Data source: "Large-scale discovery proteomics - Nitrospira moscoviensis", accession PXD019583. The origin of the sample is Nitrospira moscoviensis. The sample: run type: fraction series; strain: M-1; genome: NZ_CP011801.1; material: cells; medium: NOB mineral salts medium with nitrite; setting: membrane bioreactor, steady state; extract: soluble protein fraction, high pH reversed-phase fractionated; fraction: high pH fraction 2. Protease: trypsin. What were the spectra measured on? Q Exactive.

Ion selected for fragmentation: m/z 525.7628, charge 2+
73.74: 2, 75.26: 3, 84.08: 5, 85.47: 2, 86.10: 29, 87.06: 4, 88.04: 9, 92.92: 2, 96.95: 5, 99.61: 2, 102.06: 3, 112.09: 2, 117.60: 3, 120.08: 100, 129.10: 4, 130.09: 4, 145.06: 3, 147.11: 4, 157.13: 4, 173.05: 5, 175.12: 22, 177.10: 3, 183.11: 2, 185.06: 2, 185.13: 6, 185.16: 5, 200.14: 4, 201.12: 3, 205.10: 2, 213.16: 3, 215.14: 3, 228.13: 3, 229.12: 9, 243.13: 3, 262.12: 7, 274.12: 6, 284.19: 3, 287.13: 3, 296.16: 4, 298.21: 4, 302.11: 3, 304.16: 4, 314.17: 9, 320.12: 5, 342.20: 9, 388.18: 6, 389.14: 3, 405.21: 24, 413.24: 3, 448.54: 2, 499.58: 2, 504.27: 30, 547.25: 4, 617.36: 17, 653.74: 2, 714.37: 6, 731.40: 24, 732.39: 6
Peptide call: DGFNLVTER
Confidence: near certain
Other contenders: none
Theoretical neutral mass: 1049.5142 Da
Intensity explained: 73%
Cleavages seen: 7 of 8
Precursor neutral mass: 1049.511 Da
Peaks accounted for:
73.74: 2 [unassigned], 75.26: 3 [unassigned], 84.08: 5 [unassigned], 85.47: 2 [unassigned], 86.10: 29 [immonium L/I], 87.06: 4 [immonium N], 88.04: 9 [a(1)], 92.92: 2 [unassigned], 96.95: 5 [unassigned], 99.61: 2 [unassigned], 102.06: 3 [immonium E], 112.09: 2 [immonium R-NH3], 117.60: 3 [unassigned], 120.08: 100 [immonium F], 129.10: 4 [unassigned], 130.09: 4 [unassigned], 145.06: 3 [a(2)], 147.11: 4 [unassigned], 157.13: 4 [unassigned], 173.05: 5 [b(2)], 175.12: 22 [y(1)], 177.10: 3 [int. GF-CO], 183.11: 2 [int. VT-H2O], 185.06: 2 [unassigned], 185.13: 6 [unassigned], 185.16: 5 [int. LV-CO], 200.14: 4 [int. NL-CO], 201.12: 3 [int. VT], 205.10: 2 [int. GF], 213.16: 3 [int. LV], 215.14: 3 [unassigned], 228.13: 3 [int. NL], 229.12: 9 [unassigned], 243.13: 3 [unassigned], 262.12: 7 [int. FN], 274.12: 6 [unassigned], 284.19: 3 [unassigned], 287.13: 3 [y(2)-NH3], 296.16: 4 [unassigned], 298.21: 4 [unassigned], 302.11: 3 [unassigned], 304.16: 4 [y(2)], 314.17: 9 [unassigned], 320.12: 5 [b(3)], 342.20: 9 [unassigned], 388.18: 6 [y(3)-NH3], 389.14: 3 [unassigned], 405.21: 24 [y(3)], 413.24: 3 [unassigned], 448.54: 2 [unassigned], 499.58: 2 [unassigned], 504.27: 30 [y(4)], 547.25: 4 [b(5)], 617.36: 17 [y(5)], 653.74: 2 [unassigned], 714.37: 6 [y(6)-NH3], 731.40: 24 [y(6)], 732.39: 6 [unassigned]